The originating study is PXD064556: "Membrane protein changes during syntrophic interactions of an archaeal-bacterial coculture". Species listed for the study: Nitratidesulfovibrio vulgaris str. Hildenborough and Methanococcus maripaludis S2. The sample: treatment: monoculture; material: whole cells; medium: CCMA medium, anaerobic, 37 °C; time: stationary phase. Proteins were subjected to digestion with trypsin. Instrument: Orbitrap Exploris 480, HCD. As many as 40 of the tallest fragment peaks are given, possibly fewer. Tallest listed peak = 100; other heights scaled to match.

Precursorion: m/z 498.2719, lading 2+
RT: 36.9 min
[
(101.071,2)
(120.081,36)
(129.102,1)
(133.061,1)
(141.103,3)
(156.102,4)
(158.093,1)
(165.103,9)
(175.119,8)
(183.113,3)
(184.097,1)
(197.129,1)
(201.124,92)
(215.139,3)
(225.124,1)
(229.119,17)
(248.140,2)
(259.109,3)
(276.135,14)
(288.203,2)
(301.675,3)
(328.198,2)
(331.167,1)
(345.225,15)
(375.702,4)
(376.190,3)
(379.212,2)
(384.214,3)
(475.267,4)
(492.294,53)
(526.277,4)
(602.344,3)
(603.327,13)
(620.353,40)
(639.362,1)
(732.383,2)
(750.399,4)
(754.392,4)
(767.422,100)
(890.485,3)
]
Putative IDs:
  DIFQFGIR, 99%
Calculated monoisotopic mass: 994.5236 Da
Explained intensity: 88%
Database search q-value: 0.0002
Protein: Arginase (MMP1585, Q6LWW9)
Protein positions: 160-167
Species: Methanococcus maripaludis
Measured neutral mass: 994.529 Da
Fragment ions: y1 = 175.12, y2 = 288.20, y3 = 345.23, y4 = 492.29, y5 = 620.35, y6 = 767.42, y6++ = 384.21, b2 = 229.12, b3 = 376.19, y1-NH3 = 158.09, y3-NH3 = 328.20, y4-NH3 = 475.27, y5-NH3 = 603.33, y6-NH3 = 750.40, y6-NH3++ = 375.70, a2 = 201.12, internal-FQ-CO = 248.14, internal-FQ = 276.14, imm. Q = 101.07, imm. F = 120.08